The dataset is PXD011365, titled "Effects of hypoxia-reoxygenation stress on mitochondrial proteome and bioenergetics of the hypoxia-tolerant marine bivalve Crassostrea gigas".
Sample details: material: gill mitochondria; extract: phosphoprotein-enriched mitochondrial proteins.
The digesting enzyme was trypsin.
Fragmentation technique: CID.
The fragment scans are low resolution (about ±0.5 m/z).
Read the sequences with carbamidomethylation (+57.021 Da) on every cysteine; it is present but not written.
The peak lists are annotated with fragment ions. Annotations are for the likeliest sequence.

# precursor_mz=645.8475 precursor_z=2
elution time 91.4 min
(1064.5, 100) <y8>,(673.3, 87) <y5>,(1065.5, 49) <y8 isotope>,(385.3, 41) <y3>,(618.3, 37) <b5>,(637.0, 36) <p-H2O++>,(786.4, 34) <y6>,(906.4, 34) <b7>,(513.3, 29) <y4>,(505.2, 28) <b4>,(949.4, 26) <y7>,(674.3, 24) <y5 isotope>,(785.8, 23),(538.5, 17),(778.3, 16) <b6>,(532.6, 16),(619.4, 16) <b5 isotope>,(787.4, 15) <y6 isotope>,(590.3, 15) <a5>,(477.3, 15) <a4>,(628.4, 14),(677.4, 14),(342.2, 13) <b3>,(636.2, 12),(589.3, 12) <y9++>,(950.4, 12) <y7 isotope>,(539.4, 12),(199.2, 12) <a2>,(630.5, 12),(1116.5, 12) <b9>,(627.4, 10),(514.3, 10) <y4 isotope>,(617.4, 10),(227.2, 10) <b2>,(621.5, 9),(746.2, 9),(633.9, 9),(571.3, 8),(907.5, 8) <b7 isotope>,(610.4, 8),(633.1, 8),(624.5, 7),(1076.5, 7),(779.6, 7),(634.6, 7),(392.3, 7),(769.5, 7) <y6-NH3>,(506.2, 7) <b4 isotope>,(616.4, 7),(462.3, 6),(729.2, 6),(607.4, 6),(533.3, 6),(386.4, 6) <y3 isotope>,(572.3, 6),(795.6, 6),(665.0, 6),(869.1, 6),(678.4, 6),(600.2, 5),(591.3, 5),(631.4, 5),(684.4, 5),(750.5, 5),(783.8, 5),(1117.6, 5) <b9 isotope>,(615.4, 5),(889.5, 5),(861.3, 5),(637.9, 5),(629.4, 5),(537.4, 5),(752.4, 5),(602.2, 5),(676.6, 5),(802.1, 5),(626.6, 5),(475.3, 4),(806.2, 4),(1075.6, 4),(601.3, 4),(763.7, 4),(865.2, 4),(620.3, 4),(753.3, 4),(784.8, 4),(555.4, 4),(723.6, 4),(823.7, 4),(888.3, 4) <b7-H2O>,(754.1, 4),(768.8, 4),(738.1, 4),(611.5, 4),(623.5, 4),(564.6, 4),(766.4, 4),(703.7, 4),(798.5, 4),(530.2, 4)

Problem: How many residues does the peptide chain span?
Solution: A total of 10 residues.

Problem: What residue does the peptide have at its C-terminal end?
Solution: Arginine, R.

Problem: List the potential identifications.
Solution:
#1 IIDYLCQPLR (prob. 99%)

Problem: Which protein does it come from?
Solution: AP complex subunit beta (A0A8W8MUL7), residues 143 to 152 (not unique: other genes encoding it, 1).

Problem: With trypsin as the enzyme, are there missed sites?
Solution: None.